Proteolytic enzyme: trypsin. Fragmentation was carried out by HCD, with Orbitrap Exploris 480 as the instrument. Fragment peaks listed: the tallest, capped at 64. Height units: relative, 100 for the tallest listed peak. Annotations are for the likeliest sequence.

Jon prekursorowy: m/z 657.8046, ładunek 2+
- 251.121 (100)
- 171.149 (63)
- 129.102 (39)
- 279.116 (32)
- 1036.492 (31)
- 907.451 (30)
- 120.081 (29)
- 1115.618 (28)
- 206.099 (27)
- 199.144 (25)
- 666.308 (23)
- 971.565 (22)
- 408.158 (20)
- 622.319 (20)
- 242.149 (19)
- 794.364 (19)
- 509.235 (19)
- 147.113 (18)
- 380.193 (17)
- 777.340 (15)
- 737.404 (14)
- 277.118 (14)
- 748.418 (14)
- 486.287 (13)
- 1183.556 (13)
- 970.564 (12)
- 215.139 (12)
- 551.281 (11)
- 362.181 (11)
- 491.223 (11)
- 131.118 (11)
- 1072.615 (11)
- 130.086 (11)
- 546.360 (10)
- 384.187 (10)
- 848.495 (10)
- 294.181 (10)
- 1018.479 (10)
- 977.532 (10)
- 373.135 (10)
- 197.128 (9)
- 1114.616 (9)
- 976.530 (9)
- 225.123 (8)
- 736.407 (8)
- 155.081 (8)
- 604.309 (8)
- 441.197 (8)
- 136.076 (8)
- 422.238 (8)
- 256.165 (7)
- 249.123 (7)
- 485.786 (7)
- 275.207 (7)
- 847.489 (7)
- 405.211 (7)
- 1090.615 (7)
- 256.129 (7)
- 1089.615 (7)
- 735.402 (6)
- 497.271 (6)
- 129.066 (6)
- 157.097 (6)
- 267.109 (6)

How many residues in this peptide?
It contains 10 residues.

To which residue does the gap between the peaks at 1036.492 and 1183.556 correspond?
Gap: 147.064 | Match: phenylalanine (F) | Residue mass: 147.068

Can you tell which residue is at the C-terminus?
K, that is, lysine.

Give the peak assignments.
147.113 y1 +K, 294.181 y2 +F, 422.238 y3 +Q, 551.281 y4 +E, 666.308 y5 +D, 794.364 y6 +Q, 907.451 y7 +L, 1036.492 y8 +E, 1183.556 y9 +F, 279.116 b2 +MF, 408.158 b3 +E, 129.102 y1-18, 130.086 y1-17, 405.211 y3-17, 777.340 y6-17, 1018.479 y8-18, 251.121 a2, 373.135 int(QDE), 120.081 F immonium

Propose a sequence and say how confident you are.
MFELQDEQFK
Posterior probability: 0.99

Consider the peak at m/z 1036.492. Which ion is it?
m/z 1036.492 is assigned as y8, that is, the last 8 residues (ELQDEQFK), charge 1+.

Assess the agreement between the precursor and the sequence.
From the calculated m/z, 657.8054, an error of -1.2 ppm follows.

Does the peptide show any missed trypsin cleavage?
Missed cleavages: none.